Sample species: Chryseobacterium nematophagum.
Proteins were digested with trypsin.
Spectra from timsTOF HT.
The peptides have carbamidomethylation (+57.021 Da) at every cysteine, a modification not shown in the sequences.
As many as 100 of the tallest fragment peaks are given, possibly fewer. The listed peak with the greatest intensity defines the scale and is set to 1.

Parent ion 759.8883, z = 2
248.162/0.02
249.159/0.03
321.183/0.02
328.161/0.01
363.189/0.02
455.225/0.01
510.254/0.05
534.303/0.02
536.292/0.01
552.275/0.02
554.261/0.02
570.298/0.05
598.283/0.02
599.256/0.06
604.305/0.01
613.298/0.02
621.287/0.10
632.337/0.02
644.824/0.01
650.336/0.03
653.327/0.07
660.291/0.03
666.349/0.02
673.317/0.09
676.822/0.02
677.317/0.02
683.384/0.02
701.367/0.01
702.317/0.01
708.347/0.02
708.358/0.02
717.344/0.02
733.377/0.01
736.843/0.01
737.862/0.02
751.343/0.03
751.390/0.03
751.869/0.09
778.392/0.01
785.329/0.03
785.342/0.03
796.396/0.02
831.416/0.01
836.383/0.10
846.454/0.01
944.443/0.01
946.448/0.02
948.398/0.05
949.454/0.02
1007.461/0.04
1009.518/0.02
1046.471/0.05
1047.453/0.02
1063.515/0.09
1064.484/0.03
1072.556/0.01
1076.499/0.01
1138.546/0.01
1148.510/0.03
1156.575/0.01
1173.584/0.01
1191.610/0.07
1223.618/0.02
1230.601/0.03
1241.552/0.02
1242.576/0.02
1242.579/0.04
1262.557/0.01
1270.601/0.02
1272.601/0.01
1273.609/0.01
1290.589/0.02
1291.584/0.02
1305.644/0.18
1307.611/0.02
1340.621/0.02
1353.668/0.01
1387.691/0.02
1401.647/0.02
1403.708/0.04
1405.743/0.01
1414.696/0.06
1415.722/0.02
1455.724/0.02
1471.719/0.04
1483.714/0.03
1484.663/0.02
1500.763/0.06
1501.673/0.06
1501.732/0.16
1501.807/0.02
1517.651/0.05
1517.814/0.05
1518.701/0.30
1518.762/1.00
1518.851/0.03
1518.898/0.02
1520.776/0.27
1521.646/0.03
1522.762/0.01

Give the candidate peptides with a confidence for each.
NVNKNIYYFDTK (near certain, 99%)

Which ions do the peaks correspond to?
* 248.162 = y2
* 363.189 = y3
* 510.254 = y4
* 673.317 = y5
* 836.383 = y6
* 949.454 = y7
* 1063.515 = y8
* 1191.610 = y9
* 1305.644 = y10
* 653.327 = y10^2
* 328.161 = b3
* 570.298 = b5
* 683.384 = b6
* 846.454 = b7
* 1009.518 = b8
* 1156.575 = b9
* 1046.471 = y8-17
* 1173.584 = y9-18
* 644.824 = y10-17^2
* 1387.691 = y11-17
* 666.349 = b6-17
* 1138.546 = b9-18
* 1518.762 = prec
* 554.261 = internal NIYY